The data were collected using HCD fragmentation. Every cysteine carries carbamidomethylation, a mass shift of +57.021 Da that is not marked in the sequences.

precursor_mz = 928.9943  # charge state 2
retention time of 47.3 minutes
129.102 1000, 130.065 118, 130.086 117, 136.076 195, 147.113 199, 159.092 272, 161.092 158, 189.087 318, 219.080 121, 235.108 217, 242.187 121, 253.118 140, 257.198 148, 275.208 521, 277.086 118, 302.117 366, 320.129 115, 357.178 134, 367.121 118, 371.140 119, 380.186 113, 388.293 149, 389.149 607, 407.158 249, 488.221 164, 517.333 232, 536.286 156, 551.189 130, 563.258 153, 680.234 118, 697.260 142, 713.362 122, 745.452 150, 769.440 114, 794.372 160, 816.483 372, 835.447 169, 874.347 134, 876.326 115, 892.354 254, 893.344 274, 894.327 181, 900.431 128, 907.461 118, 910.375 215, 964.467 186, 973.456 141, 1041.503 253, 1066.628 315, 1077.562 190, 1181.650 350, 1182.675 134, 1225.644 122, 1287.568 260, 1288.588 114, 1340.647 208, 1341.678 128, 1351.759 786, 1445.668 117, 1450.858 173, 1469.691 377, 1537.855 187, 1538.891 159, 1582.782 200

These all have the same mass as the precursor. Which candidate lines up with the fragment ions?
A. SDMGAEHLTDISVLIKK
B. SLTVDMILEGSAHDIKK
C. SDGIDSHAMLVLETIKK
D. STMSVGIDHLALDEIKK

Answer: D

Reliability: near certain
Labelled peaks:
129.102,y1-H2O
1351.759,y12
389.149,b4-H2O
275.208,y2
1469.691,b14
816.483,y7
302.117,b3-H2O
1181.650,y10
189.087,b2
1066.628,y9
1041.503,b10
407.158,b4
517.333,y4
1340.647,b13
1582.782,b15
147.113,y1
1537.855,y14
488.221,b5-H2O
161.092,a2
563.258,b6
745.452,y6
388.293,y3
257.198,y2-H2O
1225.644,b12
219.080,int MS
242.187,int IK
130.086,y1-NH3
320.129,b3
769.440,y14 2+